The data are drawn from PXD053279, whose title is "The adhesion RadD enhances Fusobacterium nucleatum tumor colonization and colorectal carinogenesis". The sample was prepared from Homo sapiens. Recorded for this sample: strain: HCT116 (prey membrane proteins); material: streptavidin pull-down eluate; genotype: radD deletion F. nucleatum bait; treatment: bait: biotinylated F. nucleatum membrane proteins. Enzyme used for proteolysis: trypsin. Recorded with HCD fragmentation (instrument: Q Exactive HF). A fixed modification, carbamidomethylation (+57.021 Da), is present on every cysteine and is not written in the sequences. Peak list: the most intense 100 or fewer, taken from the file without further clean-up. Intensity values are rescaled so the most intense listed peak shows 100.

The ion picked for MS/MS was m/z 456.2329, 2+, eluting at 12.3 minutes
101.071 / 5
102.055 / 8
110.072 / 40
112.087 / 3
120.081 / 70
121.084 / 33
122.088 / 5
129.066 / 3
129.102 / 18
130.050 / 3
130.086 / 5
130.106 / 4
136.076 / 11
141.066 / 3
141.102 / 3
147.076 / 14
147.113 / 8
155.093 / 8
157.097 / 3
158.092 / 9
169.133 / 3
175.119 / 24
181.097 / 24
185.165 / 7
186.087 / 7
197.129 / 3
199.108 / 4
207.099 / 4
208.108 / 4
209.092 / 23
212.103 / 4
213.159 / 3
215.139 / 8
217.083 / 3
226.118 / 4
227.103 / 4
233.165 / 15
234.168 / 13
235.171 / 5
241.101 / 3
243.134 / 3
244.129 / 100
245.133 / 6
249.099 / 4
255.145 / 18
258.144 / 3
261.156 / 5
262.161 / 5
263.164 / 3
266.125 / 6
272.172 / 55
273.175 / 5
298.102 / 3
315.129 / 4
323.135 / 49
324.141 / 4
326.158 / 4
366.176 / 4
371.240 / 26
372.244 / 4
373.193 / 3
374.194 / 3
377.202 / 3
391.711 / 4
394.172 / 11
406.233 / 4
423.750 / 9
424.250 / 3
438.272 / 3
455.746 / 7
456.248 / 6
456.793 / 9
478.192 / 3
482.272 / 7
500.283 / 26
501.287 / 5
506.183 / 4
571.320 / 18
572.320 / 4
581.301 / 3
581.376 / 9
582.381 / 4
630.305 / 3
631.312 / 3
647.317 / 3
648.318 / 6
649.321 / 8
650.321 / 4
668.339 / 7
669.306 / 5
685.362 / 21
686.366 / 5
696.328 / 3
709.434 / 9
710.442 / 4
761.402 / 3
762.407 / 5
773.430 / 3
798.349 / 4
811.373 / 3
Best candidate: EPNAEVPR (confidence 99%)
Mods: none
Chemical formula: C38H62N12O14
Monoisotopic mass: 910.4508 Da
Mass error: +0.4 ppm
Backbone bonds with an ion: 7 of 7
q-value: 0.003
Protein: OCIA domain-containing protein 1 (OCIAD1, Q9NX40)
Order not shown by the fragments: none
Interpreted peaks:
y2	272.17
b3-H2O	323.14
y4	500.28
y3	371.24
y1	175.12
b2-H2O	209.09
y6	685.36
y2-NH3	255.15
y5	571.32
b4-H2O	394.17
y1-NH3	158.09
a1	102.06
y6-NH3	668.34
y4-H2O	482.27
y4 M+1	501.29
y6 M+1	686.37
y2 M+1	273.18
int(NAE)	315.13
b2	227.10
a2	199.11
b3-H2O M+1	324.14
y7 2+	391.71
y5 M+1	572.32
y3 M+1	372.24
Imm-R-NH3	112.09